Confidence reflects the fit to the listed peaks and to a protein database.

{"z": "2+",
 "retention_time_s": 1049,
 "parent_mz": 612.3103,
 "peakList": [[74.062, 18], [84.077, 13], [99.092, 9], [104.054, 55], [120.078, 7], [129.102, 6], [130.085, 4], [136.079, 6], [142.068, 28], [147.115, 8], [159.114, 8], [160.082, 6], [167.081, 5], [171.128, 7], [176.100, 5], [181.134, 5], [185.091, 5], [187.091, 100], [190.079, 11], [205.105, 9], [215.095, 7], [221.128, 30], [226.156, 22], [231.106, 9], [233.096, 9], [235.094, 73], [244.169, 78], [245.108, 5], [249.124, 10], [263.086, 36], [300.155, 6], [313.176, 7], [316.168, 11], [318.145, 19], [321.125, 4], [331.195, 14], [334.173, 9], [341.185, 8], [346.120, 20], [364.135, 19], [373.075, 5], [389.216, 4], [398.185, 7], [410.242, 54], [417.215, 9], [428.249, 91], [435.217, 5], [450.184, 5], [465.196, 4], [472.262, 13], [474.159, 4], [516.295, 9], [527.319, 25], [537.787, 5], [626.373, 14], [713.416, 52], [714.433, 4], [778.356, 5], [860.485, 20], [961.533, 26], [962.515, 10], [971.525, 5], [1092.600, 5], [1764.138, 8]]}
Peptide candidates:
1. MMTFSVVPSPK | confident
Mods: none; Elemental formula: C55H90N12O15S2; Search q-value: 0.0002; Species: Apis mellifera; Observed mass: 1222.606 Da; Cleavage: one end was not made by the enzyme
Annotated peaks:
  147.115 y1
  244.169 y2
  331.195 y3
  428.249 y4
  527.319 y5
  626.373 y6
  713.416 y7
  860.485 y8
  961.533 y9
  263.086 b2
  364.135 b3
  129.102 y1-18
  130.085 y1-17
  226.156 y2-18
  410.242 y4-18
  472.262 y9-18^2
  537.787 y10-18^2
  346.120 b3-18
  778.356 b7-18
  235.094 a2
  167.081 internal PS-18
  185.091 internal PS
  221.128 internal TF-28
  233.096 internal MT
  249.124 internal TF
  316.168 internal FSV-18
  334.173 internal FSV
  435.217 internal TFSV
  74.062 T immonium
  104.054 M immonium

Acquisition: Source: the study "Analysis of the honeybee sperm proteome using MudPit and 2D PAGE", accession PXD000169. Sample from Apis mellifera. Protease used: trypsin.